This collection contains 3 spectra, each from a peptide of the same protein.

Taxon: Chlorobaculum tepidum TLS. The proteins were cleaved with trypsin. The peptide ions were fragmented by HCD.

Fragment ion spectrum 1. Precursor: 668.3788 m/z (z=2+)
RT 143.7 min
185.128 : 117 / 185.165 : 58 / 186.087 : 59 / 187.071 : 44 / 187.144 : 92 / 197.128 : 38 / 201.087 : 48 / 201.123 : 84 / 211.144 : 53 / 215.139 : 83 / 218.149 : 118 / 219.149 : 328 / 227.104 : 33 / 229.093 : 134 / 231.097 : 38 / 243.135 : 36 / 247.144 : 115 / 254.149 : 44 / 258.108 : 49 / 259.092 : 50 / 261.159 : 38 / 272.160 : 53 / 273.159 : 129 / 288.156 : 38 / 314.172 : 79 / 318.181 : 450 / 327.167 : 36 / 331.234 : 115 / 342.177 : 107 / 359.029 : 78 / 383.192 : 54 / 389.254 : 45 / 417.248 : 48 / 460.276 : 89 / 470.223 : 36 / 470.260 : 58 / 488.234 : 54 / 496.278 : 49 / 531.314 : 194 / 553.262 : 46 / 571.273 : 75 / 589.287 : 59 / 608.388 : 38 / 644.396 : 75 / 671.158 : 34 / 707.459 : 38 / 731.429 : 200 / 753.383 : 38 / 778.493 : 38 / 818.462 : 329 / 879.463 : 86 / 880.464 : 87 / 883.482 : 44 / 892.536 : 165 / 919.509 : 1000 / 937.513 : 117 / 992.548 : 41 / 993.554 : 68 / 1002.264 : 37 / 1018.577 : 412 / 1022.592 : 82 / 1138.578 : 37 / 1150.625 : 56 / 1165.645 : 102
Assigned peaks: y(9) 919.51, b(3) 318.18, y(10) 1018.58, y(8) 818.46, int(FV-CO) 219.15, y(7) 731.43, y(5) 531.31, y(2) 218.15, int(IA) 185.13, int(FV) 247.14, y(3) 331.23, y(11) 1165.65, y(4) 460.28, y(2)-NH3 201.12, int(EI-CO) 215.14, int(IAE) 314.17, y(6) 644.40, int(SIA) 272.16, int(AE) 201.09, b(4) 417.25, a(4) 389.25, int(SIA-H2O) 254.15, int(LF) 261.16, int(VTS) 288.16, int(EI) 243.14
Ranking:
- GLFVTSSIAEIAK (confidence 99%)

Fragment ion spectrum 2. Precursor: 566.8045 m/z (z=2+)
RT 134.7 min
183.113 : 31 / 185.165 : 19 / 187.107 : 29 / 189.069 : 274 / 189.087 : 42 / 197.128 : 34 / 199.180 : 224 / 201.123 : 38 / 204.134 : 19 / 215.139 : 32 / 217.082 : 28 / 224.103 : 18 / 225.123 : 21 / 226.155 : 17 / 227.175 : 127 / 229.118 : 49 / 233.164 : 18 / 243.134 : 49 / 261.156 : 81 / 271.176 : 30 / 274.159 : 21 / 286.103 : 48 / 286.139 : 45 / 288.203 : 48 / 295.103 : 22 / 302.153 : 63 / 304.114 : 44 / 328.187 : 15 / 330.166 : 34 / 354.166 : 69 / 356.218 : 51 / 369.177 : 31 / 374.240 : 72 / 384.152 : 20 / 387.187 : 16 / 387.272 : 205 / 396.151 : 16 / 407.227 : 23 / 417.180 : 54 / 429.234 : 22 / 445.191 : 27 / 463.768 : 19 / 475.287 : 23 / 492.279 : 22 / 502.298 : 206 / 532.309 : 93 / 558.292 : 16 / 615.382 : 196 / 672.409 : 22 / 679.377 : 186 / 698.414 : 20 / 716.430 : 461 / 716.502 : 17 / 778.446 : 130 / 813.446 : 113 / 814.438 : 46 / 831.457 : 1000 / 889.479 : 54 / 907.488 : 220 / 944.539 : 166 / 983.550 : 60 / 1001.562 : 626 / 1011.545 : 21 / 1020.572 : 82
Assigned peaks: y(7) 831.46, y(9) 1001.56, y(6) 716.43, b(2) 189.07, y(4) 502.30, y(3) 387.27, y(5) 615.38, y(8) 944.54, y(7)-H2O 813.45, b(3) 302.15, y(9)-H2O 983.55, b(4) 417.18, int(ID) 229.12, y(2) 288.20, int(GID) 286.14, int(DT-CO) 189.09, int(ID-CO) 201.12, int(IDT) 330.17, int(TL-H2O) 197.13, int(TL) 215.14, y(2)-NH3 271.18, int(DT) 217.08, int(DTLD) 445.19, y(7)-H2O++ 407.23, int(TLDV) 429.23, y(9)-H2O++ 492.28, a(3) 274.16, y(6)-H2O 698.41, y(8)-H2O++ 463.77, int(GIDT) 387.19, precursor-NH3++ 558.29, int(LDV) 328.19
Ranking:
- MGIDTLDVLR (confidence 99%)
Another precursor seems to contribute: ILEVFGTLGGK [z=2] - y(2) 204.13, b(2) 227.18, y(3) 261.16, b(3) 356.22, y(4) 374.24, y(5) 475.29, y(6) 532.31, y(7) 679.38, y(8) 778.45, y(9) 907.49, y(10) 1020.57

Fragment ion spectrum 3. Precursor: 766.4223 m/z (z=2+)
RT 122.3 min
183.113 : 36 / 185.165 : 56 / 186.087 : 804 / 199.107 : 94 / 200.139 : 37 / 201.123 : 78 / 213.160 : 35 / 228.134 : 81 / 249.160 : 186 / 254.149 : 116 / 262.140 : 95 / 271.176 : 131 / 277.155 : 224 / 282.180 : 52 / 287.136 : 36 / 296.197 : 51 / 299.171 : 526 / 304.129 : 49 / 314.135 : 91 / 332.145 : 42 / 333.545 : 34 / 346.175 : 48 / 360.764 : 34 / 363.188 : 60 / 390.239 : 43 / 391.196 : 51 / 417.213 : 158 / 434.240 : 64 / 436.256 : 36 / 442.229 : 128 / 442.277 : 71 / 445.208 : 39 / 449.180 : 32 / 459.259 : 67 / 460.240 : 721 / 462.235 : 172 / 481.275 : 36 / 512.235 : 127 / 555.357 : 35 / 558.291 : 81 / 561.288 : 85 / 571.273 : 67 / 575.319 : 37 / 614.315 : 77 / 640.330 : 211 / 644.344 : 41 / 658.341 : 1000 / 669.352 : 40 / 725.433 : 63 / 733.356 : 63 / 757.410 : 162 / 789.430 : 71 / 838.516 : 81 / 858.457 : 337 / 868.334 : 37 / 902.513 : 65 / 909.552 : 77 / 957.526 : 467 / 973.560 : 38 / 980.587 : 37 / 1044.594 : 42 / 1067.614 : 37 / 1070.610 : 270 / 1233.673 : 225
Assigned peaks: y(6) 658.34, b(2) 186.09, y(4) 460.24, b(3) 299.17, y(9) 957.53, y(8) 858.46, y(10) 1070.61, y(11) 1233.67, int(IY) 277.16, y(6)-H2O 640.33, int(IY-CO) 249.16, b(4) 462.24, y(7) 757.41, a(3) 271.18, y(4)-H2O 442.23, int(PTPTD) 512.24, y(2) 262.14, int(PT) 199.11, int(PTD) 314.14, y(5) 561.29, b(5)-NH3 558.29, int(NI) 228.13, int(VT) 201.12, a(4) 434.24, y(3) 363.19, int(IV-CO) 185.17, int(NIY) 391.20, int(IYI) 390.24, b(4)-NH3 445.21, int(NI-CO) 200.14, b(5) 575.32, int(VT-H2O) 183.11, int(IV) 213.16
Ranking:
- ANIYIVTVPTPTDK (confidence 99%)

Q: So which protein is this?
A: UDP-glucose/GDP-mannose dehydrogenase family protein (CT0227, Q8KFU4).

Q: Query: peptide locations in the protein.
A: GLFVTSSIAEIAK (73-85), ANIYIVTVPTPTDK (86-99), MGIDTLDVLR (241-250).

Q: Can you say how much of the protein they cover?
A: Sequence coverage: 37/432 residues, 9%.